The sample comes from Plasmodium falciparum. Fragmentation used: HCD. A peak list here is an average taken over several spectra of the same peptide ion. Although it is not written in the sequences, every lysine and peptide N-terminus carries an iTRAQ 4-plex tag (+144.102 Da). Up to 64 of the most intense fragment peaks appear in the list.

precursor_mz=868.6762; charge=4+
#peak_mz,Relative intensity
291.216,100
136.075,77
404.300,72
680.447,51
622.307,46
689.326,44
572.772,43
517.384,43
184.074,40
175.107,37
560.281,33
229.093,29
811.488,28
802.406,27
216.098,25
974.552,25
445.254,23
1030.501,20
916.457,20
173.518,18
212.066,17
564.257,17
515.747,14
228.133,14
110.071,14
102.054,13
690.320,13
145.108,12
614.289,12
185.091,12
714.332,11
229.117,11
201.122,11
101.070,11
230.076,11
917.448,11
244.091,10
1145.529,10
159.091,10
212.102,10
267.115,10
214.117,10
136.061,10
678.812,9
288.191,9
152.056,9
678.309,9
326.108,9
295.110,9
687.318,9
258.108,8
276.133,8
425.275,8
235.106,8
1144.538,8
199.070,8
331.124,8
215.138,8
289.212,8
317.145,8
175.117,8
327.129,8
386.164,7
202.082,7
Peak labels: y1 (291.216) | y2 (404.300) | y3 (517.384) | y4 (680.447) | b3 (445.254) | b4 (560.281) | b5 (689.326) | b6 (802.406) | b7 (916.457) | b8 (1030.501) | b9 (1144.538) | VE-CO internal (201.122) | NV internal (214.117) | SQ internal (216.098) | LN internal (228.133) | NN internal (229.093) | VE internal (229.117) | SF internal (235.106) | FQ internal (276.133) | SQT internal (317.145) | Q immonium (101.070) | E immonium (102.054) | Y immonium (136.075) | intact tag (145.108) | b5 isotope (690.320) | b7 isotope (917.448) | b9 isotope (1145.529)
Match: NSVDELNNNVEAVSQTSSSSFQYM(ox)YLLK
Probability correct: 0.90
Bond coverage: 11 of 27